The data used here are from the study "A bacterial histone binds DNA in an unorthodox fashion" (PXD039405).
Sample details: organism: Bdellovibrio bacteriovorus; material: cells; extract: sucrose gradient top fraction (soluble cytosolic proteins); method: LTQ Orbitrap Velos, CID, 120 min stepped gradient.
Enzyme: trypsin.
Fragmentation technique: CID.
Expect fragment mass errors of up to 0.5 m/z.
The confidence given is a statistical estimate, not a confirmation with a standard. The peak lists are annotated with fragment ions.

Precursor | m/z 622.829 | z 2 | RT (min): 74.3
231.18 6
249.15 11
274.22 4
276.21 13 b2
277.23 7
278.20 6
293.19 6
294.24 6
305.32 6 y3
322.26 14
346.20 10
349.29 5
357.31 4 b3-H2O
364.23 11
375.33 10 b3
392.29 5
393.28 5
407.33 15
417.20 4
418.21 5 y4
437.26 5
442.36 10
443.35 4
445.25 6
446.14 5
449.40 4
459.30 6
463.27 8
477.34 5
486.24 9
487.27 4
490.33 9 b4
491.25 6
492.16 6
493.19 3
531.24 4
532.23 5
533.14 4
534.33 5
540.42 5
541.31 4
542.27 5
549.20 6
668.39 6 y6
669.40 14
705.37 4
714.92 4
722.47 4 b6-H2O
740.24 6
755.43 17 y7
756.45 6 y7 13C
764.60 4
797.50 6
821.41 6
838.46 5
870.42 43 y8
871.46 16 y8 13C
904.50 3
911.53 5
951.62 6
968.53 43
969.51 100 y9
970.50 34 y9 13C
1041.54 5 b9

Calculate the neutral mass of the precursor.
A neutral mass of 1243.643 Da follows from (m/z − 1.00728) × 2.

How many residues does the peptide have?
Residue count: 11.

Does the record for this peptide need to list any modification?
Modifications to report: none.

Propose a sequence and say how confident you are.
FKVDSYSITGK
ID confidence: very high